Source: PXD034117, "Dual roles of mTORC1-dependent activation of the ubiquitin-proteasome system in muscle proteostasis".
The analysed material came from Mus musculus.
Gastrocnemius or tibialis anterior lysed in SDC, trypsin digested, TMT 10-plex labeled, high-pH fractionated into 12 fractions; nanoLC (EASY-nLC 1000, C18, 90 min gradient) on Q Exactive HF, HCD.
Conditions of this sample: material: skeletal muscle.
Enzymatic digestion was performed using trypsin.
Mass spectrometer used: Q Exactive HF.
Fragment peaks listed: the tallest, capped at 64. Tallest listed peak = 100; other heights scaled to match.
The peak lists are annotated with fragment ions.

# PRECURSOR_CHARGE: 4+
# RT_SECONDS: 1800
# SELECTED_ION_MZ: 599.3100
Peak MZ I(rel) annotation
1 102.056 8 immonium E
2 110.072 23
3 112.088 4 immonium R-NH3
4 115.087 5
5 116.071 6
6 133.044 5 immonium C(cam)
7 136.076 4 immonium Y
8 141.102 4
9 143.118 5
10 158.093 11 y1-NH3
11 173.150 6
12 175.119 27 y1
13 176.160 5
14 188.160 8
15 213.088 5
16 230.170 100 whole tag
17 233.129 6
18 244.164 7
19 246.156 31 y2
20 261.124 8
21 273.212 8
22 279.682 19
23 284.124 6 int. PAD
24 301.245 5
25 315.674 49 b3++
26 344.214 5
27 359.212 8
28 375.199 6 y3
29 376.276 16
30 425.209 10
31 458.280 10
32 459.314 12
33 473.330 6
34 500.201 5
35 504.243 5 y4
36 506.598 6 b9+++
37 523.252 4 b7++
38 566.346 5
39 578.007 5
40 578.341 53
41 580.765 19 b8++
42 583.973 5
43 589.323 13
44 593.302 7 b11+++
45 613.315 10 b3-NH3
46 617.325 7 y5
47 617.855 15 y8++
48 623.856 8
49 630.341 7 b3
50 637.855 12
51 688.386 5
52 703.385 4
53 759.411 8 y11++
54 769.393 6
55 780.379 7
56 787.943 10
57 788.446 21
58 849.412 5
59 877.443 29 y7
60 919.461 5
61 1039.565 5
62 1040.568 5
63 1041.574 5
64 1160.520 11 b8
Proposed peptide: (+229.16)-REDC(+57.02)SPADK(+229.16)PYIEEAR (confidence 99%)
Mods: a TMT 6/10/11-plex tag on the N-terminus, carbamidomethylation on C4 and a TMT 6/10/11-plex tag on K9
Chemical formula: C96[13C]8H166N26[15N]2O34S
Calculated monoisotopic mass: 2393.2051 Da
Precursor error: +2.4 ppm
Backbone bonds with an ion: 10 of 15
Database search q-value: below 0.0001
Protein: Carboxymethylenebutenolidase homolog (Cmbl, Q8R1G2)
Species: Mus musculus